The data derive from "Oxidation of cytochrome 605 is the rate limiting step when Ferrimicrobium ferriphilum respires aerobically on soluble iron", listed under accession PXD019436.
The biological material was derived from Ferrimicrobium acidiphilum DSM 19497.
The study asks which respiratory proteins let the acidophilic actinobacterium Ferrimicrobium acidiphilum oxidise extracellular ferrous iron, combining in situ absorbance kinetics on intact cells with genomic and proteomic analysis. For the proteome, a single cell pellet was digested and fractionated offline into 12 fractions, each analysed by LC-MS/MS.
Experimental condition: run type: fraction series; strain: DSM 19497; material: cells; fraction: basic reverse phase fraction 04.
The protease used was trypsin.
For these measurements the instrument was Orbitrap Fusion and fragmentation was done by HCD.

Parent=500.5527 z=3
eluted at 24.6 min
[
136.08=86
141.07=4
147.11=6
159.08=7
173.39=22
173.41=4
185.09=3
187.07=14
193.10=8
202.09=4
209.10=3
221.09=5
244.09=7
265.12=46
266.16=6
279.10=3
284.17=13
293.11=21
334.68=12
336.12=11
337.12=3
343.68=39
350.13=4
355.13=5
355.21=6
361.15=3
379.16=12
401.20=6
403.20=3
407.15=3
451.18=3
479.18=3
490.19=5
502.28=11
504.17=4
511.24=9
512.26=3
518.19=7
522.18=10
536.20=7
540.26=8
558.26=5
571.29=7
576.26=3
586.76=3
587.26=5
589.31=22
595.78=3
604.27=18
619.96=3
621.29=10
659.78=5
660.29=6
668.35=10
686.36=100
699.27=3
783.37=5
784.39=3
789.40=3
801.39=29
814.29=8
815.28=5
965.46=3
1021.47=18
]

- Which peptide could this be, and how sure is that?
  YEGEGYDPSFAHK
Conf.: near certain

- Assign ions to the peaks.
  y1 (147.11); y2 (284.17); y3 (355.21); y4 (502.28); y5 (589.31); y6 (686.36); y6++ (343.68); y7 (801.39); y7++ (401.20); y9 (1021.47); y9++ (511.24); y11++ (604.27); b2 (293.11); b3 (350.13); b4 (479.18); b5 (536.20); b6 (699.27); b7 (814.29); y2-H2O (266.16); y5-H2O (571.29); y6-H2O (668.35); y6-H2O++ (334.68); y7-H2O (783.37); y12-H2O++ (659.78); y12-NH3++ (660.29); b5-H2O (518.19); a2 (265.12); a4 (451.18); internal-EG-CO (159.08); internal-PS (185.09); internal-EG (187.07); internal-GY-CO (193.10); internal-AH (209.10); internal-GY (221.09); internal-GEG (244.09); internal-YD (279.10); internal-GYD (336.12); internal-PSFA (403.20); internal-GEGY (407.15); internal-PSFAH (540.26); Imm-Y (136.08)

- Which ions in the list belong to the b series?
  b2, b3, b4, b5, b6 and b7.

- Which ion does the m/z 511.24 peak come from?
  m/z 511.24 corresponds to y9++, i.e. the last 9 residues (GYDPSFAHK), charge 2+.